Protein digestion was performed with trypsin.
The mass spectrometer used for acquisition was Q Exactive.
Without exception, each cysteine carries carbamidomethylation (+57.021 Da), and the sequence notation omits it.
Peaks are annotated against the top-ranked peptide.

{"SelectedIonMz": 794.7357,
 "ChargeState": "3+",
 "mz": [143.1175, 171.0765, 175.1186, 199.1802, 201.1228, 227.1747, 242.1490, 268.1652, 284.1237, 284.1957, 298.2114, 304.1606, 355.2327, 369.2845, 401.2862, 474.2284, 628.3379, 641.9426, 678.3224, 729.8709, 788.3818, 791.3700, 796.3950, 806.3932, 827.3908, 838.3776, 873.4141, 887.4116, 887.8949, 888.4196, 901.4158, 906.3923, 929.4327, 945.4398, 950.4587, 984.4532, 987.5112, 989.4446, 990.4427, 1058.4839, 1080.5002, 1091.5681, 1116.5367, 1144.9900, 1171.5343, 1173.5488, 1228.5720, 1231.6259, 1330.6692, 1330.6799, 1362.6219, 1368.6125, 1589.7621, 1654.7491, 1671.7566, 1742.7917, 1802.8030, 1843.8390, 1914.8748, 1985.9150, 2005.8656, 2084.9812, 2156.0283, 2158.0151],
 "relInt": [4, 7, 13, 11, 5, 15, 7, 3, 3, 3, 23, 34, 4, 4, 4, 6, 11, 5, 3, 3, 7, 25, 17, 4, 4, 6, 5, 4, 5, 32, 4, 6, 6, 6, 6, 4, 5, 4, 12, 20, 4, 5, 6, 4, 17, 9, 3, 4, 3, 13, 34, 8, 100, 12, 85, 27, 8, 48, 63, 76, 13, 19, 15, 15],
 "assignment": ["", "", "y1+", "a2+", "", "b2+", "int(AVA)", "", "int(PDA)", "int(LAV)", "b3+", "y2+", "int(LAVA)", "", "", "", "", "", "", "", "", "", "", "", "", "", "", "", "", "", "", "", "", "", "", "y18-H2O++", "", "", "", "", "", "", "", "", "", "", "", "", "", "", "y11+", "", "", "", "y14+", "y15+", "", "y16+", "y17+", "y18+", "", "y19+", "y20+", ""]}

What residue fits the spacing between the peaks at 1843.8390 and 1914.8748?
Between the peaks lies a gap of 71.0358, matching alanine (A), for which the residue mass is 71.0371.

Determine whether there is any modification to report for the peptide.
Affirmative: deamidation on N14.

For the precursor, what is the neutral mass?
2381.185 Da, i.e. (m/z − 1.00728) × 3.

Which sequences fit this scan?
- LLAVAATAPPDAPN[Deamidated]REEVFDER, probability 90%

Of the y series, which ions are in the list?
y1, y2, y11, y14, y15, y16, y17, y18, y19 and y20.

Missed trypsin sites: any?
After R15; 1 in total.